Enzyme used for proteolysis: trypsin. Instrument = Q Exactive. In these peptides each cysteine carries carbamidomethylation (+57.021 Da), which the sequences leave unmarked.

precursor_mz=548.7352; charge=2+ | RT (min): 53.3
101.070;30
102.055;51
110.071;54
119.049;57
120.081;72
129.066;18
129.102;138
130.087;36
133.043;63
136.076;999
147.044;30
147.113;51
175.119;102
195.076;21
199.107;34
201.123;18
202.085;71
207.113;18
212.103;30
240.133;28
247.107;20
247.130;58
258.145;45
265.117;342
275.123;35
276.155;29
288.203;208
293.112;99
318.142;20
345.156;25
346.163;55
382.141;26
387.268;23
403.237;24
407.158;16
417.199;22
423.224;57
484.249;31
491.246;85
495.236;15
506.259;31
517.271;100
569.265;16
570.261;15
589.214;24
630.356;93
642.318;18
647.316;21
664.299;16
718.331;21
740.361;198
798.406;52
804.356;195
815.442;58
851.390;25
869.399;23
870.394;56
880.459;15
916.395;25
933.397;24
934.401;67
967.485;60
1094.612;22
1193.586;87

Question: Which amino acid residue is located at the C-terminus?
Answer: Lysine, i.e. K.

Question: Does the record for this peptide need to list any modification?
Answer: Modified: yes (oxidation on M5).

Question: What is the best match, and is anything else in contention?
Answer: YESFM(+15.99)FEK
Estimated probability: 99%

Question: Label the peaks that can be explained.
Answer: imm(E) 102.055; imm(F) 120.081; y1-18 129.102; y1-17 130.087; imm(Y) 136.076; y1 147.113; y2-18 258.145; a2 265.117; y2 276.155; b2 293.112; internal-SFM(+15.99) 382.141; y3 423.224; y4-64 506.259; y4 570.261; y6-64 740.361; y6 804.356; y7-64 869.399; y7 933.397

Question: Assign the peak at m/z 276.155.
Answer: For m/z 276.155, the assignment is y2: the last 2 residues (EK), charge 1+.

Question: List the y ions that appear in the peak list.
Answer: y1, y2, y3, y4, y6 and y7.

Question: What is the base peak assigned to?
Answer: The peak at m/z 136.076 belongs to imm(Y), i.e. the immonium ion of tyrosine.